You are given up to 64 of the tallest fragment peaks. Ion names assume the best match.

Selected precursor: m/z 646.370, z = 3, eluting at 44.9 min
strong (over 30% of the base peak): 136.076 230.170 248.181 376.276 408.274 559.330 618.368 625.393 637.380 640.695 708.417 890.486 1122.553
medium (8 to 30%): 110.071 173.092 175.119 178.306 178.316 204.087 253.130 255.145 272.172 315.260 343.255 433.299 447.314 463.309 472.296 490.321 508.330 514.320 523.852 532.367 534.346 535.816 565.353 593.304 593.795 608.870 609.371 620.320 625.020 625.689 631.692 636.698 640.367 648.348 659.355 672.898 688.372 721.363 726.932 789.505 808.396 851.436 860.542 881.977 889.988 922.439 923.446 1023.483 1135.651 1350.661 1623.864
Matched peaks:
ion	m/z
imm(Y)	136.08
y1	175.12
intact tag	230.17
y2-NH3	255.15
y2	272.17
b3^2+	408.27
b5^2+	508.33
b6^2+	565.35
y5	593.30
b7^2+	608.87
b7^2+ iso1	609.37
b8^2+	637.38
prec-H2O^3+	640.37
prec-NH3^3+	640.70
b9^2+	672.90
b10^2+	708.42
y7	721.36
y8	808.40
y9	922.44
y9 iso1	923.45
y10	1023.48
y11	1122.55
y13	1350.66
Top candidate: (+229.16)-K(+229.16)LDVTNSGAAYSPR 99%
Modifications: a TMT 6/10/11-plex tag on the N-terminus and a TMT 6/10/11-plex tag on K1
Molecular formula: C79[13C]8H143N21[15N]2O26
Calculated mass: 1936.0784 Da
Matched intensity: 42%
Precursor neutral mass: 1936.088 Da

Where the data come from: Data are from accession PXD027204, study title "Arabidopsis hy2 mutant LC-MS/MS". The sample originates from Arabidopsis thaliana. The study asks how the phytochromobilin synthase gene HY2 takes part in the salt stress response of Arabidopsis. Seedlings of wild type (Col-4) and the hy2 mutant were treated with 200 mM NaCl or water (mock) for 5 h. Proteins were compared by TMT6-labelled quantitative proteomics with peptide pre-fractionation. Sample conditions: strain: Col-4; material: seedlings; genotype: wild type; medium: half-strength Murashige and Skoog, 1% sucrose, agar; fraction: 5. Protease used: trypsin. Fragmentation: HCD; instrument: Orbitrap Fusion Lumos.